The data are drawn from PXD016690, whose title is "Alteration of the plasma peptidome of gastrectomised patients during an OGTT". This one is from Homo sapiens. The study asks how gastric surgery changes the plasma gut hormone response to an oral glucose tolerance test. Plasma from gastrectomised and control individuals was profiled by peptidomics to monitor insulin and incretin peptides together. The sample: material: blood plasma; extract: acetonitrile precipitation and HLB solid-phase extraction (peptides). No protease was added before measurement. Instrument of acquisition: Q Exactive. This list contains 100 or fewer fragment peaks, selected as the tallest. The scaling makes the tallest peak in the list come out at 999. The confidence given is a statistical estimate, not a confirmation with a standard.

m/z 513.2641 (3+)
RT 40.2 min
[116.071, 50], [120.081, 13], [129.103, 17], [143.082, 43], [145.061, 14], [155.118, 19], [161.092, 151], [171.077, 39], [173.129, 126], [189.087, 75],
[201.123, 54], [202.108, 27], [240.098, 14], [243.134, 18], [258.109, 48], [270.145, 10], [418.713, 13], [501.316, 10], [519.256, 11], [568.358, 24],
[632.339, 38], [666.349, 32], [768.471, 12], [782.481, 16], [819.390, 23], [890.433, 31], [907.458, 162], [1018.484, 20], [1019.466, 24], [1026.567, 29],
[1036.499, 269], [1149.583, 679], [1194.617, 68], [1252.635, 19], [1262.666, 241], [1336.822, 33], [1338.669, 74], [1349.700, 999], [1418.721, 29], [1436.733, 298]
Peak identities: y1 (116.071); imm(F) (120.081); a2 (161.092); b2-H2O (171.077); int SL-CO (173.129); b2 (189.087); int SL (201.123); int LE (243.134); b3-H2O (258.109); y6++ (418.713); y11-H2O++ (666.349); y6-NH3 (819.390); y7-NH3 (890.433); y7 (907.458); y8-H2O (1018.484); y8-NH3 (1019.466); y8 (1036.499); y9 (1149.583); y10 (1262.666); y11 (1349.700); y12-H2O (1418.721); y12 (1436.733)
First choice: TSSLLEAC(cam)TFRRP
Reliability: near certain, 99%
Alternative assignments: none
Precursor error: -0.9 ppm; Explained intensity: 88%; Bond coverage: 8 of 12; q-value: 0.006; Protein's organism: Homo sapiens; Observed mass: 1536.770 Da; Order taken from the database: C8-R12